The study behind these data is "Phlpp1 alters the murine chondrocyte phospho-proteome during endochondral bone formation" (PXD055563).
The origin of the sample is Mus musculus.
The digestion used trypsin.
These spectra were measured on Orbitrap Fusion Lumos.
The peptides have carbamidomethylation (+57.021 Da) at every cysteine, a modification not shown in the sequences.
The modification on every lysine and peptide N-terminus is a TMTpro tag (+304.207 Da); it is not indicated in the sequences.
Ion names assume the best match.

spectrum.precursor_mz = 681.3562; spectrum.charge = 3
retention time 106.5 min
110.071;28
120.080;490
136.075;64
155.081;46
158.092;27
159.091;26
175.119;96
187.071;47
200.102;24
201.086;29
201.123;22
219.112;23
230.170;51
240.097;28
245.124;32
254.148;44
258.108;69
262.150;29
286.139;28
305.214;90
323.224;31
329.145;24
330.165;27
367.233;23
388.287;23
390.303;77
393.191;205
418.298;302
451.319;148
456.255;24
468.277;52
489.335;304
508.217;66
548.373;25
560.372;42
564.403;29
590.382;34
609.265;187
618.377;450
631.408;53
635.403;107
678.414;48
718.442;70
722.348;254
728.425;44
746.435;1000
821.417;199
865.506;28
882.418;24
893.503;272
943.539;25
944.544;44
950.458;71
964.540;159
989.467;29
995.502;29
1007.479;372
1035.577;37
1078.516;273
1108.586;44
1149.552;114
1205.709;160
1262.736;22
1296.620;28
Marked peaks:
mz,ion
175.119,y1
262.150,y2
393.191,y3
508.217,y4
609.265,y5
722.348,y6
821.417,y7
950.458,y8
1007.479,y9
1078.516,y10
1149.552,y11
1296.620,y12
418.298,b1
489.335,b2
618.377,b3
746.435,b4
893.503,b5
964.540,b6
1035.577,b7
158.092,y1-NH3
245.124,y2-NH3
989.467,y9-H2O
728.425,b4-H2O
390.303,a1
590.382,a3
718.442,a4
865.506,a5
187.071,int GE
200.102,int AAG
201.086,int AE
219.112,int FA
240.097,int EQ-H2O
258.108,int EQ
286.139,int GEV
329.145,int AEQ
330.165,int LTD
120.080,F immonium
305.214,tag ion
Best hit: LAEQFAAGEVLTDMSR
Match confidence: 0.99
Could also be: none
Modifications: only the fixed ones
Chemical formula: C82[13C]7H145N21[15N]2O29S
Precursor mass error: -0.3 ppm
Cleavages seen: 15 of 15
Source protein: Serine/threonine-protein kinase VRK1 (Vrk1, Q80X41)
Protein's organism: Mus musculus
Observed mass: 2041.047 Da